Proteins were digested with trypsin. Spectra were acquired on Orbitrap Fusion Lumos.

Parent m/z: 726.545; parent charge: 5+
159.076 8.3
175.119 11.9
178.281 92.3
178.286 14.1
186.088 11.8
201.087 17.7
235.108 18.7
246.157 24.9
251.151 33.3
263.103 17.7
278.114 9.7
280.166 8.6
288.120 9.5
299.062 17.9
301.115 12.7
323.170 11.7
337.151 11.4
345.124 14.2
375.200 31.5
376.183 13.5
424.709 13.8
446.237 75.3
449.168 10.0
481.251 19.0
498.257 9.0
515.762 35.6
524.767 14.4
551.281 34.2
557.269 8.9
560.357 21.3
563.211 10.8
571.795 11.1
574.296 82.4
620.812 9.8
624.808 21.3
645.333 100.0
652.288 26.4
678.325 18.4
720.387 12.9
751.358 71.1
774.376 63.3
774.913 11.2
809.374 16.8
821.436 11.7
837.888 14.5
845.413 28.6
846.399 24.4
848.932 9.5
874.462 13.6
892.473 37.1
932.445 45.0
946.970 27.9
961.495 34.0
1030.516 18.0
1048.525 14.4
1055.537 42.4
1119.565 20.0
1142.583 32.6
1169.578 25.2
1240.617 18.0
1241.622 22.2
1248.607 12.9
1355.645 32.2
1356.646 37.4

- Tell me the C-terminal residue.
  Arginine (R).

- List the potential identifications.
    LHPLVC[Carbamidomethyl]TAYNADFDGDQM[Oxidation]AVHVPLSSEAQAEAR 0.98

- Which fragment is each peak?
  175.119 is y1 | 186.088 is int(NA) | 201.087 is int(EA) | 235.108 is int(AY) | 246.157 is y2 | 251.151 is b2 | 263.103 is int(DF) | 278.114 is int(YN) | 288.120 is int(SEA) | 301.115 is int(NAD) | 323.170 is y6++ | 375.200 is y3 | 446.237 is y4 | 449.168 is int(ADFD) | 557.269 is y5-NH3 | 560.357 is b5 | 574.296 is y5 | 620.812 is b11++ | 645.333 is y6 | 678.325 is b12++ | 720.387 is b6 | 774.376 is y7 | 809.374 is b14++ | 821.436 is b7 | 837.888 is b15++ | 874.462 is b8-H2O | 892.473 is b8 | 1055.537 is b9 | 1169.578 is b10 | 1240.617 is b11 | 1241.622 is b11 isotope | 1355.645 is b12 | 1356.646 is b12 isotope